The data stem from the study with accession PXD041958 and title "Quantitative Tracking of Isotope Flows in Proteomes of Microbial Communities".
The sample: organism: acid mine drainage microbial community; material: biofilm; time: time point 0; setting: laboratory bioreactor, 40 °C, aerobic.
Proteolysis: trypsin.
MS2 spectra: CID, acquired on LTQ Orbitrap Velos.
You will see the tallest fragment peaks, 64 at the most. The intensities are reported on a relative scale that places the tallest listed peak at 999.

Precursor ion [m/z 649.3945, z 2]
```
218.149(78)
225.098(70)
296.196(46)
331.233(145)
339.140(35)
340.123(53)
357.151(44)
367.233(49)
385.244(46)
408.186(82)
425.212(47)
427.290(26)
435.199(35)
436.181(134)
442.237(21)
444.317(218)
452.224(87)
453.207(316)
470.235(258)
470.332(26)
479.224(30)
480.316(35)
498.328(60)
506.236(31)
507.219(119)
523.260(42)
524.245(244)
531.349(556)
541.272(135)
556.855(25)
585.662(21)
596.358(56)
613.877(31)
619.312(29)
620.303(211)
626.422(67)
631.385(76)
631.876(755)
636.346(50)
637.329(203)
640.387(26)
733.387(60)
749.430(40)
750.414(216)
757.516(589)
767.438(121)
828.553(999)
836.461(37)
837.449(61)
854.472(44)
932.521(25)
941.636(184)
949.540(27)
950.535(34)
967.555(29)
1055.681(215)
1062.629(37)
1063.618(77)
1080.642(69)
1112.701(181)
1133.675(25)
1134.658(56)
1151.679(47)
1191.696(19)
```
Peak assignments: 218.149 y2 | 331.233 y3 | 444.317 y4 | 531.349 y5 | 757.516 y7 | 828.553 y8 | 941.636 y9 | 1055.681 y10 | 1112.701 y11 | 556.855 y11²⁺ | 613.877 y12²⁺ | 357.151 b4 | 470.235 b5 | 541.272 b6 | 767.438 b8 | 854.472 b9 | 967.555 b10 | 1080.642 b11 | 1151.679 b12 | 427.290 y4-NH3 | 626.422 y6-H2O | 225.098 b3-H2O | 339.140 b4-H2O | 340.123 b4-NH3 | 452.224 b5-H2O | 453.207 b5-NH3 | 523.260 b6-H2O | 524.245 b6-NH3 | 636.346 b7-H2O | 637.329 b7-NH3 | 749.430 b8-H2O | 750.414 b8-NH3 | 836.461 b9-H2O | 837.449 b9-NH3 | 949.540 b10-H2O | 950.535 b10-NH3 | 1062.629 b11-H2O | 1063.618 b11-NH3 | 1133.675 b12-H2O | 1134.658 b12-NH3 | 442.237 a5 | 640.387 prec-H2O²⁺ | 385.244 internal AILS
What it could be:
- ANGNLAILSLLAK [0.99]
Mods: none; Formula: C58H104N16O17; Calculated mass: 1296.7765 Da; Mass error: -1.6 ppm; Explained intensity: 75%; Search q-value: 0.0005